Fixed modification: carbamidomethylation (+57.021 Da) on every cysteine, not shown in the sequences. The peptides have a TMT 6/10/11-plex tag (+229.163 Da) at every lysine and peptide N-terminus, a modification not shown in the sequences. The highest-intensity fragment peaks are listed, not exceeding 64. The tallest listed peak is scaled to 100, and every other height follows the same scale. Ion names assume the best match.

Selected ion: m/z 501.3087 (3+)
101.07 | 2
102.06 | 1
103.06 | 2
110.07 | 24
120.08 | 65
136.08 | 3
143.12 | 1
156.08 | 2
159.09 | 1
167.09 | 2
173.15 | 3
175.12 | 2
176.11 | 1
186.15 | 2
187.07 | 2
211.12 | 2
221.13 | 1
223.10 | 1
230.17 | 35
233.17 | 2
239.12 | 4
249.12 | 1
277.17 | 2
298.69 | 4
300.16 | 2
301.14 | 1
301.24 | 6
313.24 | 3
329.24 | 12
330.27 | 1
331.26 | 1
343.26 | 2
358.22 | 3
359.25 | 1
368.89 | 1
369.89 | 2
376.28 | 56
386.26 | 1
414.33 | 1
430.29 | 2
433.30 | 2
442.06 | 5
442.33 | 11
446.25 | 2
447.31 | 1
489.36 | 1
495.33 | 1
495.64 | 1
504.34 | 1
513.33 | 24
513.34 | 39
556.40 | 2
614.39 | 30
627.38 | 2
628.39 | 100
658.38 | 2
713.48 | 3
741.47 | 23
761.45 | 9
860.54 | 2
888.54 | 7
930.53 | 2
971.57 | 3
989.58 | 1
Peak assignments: 376.28 = y1 +K, 513.33 = y2 +H, 614.39 = y3 +T, 761.45 = y4 +F, 329.24 = b1 +V, 442.33 = b2 +L, 628.39 = b4 +AD, 741.47 = b5 +I, 888.54 = b6 +F, 989.58 = b7 +T, 359.25 = y1-NH3, 495.33 = y2-H2O, 298.69 = y3-H2O++, 971.57 = b7-H2O, 301.24 = a1, 414.33 = a2, 713.48 = a5, 860.54 = a6, 187.07 = internal AD, 211.12 = internal TH-CO, 221.13 = internal FT-CO, 239.12 = internal TH, 249.12 = internal FT, 300.16 = internal LAD, 110.07 = imm. H, 120.08 = imm. F, 230.17 = tag ion
Leading candidate: VLADIFTHK (very high, 99%)
PTMs: only the fixed ones; Molecular formula: C65[13C]8H118N14[15N]2O17; Theoretical neutral mass: 1500.9070 Da; Precursor error: -1.8 ppm; Explained intensity: 80%; Bonds covered: 7 of 8; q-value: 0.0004; Protein: Metalloprotease TldD (tldD, Q0KCK6); Position in protein: 32-40; Protein's organism: Cupriavidus necator; Order not fixed by the main ion series: A3-D4

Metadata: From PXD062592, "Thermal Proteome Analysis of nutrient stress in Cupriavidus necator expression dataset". Species: Cupriavidus necator H16. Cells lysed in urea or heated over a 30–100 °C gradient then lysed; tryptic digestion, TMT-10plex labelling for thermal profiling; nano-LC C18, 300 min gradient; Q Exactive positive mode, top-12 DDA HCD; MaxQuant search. Proteins were cut into peptides with trypsin. Mass spectrometer used: Q Exactive. These are deconvoluted peaks, so an ion of higher charge, the precursor included, can appear at its 1+ m/z.